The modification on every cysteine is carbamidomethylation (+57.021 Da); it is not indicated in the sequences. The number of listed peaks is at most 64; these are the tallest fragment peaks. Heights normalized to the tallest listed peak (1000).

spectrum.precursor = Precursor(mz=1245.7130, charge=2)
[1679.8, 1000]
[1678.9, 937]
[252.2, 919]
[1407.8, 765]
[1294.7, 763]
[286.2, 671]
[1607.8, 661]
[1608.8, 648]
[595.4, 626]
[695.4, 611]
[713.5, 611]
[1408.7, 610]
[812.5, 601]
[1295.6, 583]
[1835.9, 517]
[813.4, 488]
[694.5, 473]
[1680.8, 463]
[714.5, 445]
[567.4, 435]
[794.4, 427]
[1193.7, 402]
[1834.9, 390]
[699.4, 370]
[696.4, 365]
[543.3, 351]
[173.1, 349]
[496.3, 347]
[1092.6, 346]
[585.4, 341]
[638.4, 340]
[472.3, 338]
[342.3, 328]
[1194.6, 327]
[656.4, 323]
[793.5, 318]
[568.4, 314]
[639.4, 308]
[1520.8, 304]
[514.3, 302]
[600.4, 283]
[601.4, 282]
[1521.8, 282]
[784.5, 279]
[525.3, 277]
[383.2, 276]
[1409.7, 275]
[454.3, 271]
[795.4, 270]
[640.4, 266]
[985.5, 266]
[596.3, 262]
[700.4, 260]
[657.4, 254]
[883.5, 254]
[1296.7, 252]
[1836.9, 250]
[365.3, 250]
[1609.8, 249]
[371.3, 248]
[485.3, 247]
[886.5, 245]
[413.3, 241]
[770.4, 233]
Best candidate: TALLDAAGVASLLTTAEVVVTEIPK[+8.0142] (prob. 99%)
PTMs: a heavy SILAC label on K25; Molecular formula: C105[13C]6H192N24[15N]2O37; Precursor mass error: +1.2 ppm; Matched intensity: 70%; Bonds covered: 18 of 24; Protein: 60 kDa heat shock protein, mitochondrial (HSPD1, P10809); Protein positions: 527-551; Precursor neutral mass: 2489.411 Da
Identified fragments:
ion	m/z
y16 M+1	1679.8
y16	1678.9
y2	252.2
y13	1407.8
y12	1294.7
b3	286.2
y15	1607.8
y15 M+1	1608.8
y5	595.4
b8-H2O	695.4
b8	713.5
y13 M+1	1408.7
b9	812.5
y12 M+1	1295.6
y18 M+1	1835.9
y6	694.5
b6-H2O	567.4
b9-H2O	794.4
y11	1193.7
y18	1834.9
b8-H2O M+1	696.4
b2	173.1
b5-H2O	496.3
y10	1092.6
b6	585.4
b7-H2O	638.4
y11 M+1	1194.6
b7	656.4
y7	793.5
y14	1520.8
b5	514.3
y14 M+1	1521.8
a9	784.5
b9-H2O M+1	795.4
y5 M+1	596.3
b10	883.5
y3	365.3
a4	371.3

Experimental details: Species sampled: Homo sapiens. MS instrument: Orbitrap Fusion. Expect fragment mass errors of up to 0.5 m/z.